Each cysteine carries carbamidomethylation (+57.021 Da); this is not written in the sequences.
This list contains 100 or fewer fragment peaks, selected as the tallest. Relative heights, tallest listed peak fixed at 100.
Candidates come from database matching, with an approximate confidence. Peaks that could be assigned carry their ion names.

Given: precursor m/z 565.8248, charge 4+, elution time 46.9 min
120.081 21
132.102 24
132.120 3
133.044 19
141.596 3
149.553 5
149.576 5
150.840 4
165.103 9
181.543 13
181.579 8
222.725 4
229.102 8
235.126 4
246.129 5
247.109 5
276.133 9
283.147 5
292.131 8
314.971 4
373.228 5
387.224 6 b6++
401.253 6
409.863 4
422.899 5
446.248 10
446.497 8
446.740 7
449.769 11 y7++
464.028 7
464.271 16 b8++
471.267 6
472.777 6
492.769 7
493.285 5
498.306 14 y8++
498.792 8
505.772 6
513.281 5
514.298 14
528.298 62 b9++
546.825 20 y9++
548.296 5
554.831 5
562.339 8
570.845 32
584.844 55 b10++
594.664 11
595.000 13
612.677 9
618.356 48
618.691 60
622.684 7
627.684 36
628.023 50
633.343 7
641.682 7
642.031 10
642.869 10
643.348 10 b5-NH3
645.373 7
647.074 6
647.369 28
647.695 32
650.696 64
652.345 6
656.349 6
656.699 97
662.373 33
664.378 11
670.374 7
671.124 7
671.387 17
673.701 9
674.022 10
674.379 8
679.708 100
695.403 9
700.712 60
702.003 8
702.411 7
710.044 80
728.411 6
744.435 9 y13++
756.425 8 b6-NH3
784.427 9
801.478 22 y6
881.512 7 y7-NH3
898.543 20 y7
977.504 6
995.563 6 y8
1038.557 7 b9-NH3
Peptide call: SRRPYLPGQLPPPPLYRPR (high)
Chemical formula: C105H166N32O24; Calculated monoisotopic mass: 2259.2753 Da; Error: -2.3 ppm; Explained intensity: 18%; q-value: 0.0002; Protein's organism: Homo sapiens; Precursor neutral mass: 2259.270 Da; Stretches of unproven order: S1-L6, P7-G8, P14-R19

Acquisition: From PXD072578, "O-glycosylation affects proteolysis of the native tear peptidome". This one is from Homo sapiens. Recorded for this sample: material: tear fluid; extract: endogenous peptides (10 kDa filtrate). These peptides were analyzed without prior protease digestion. Fragmentation was carried out by HCD, with Orbitrap Eclipse as the instrument.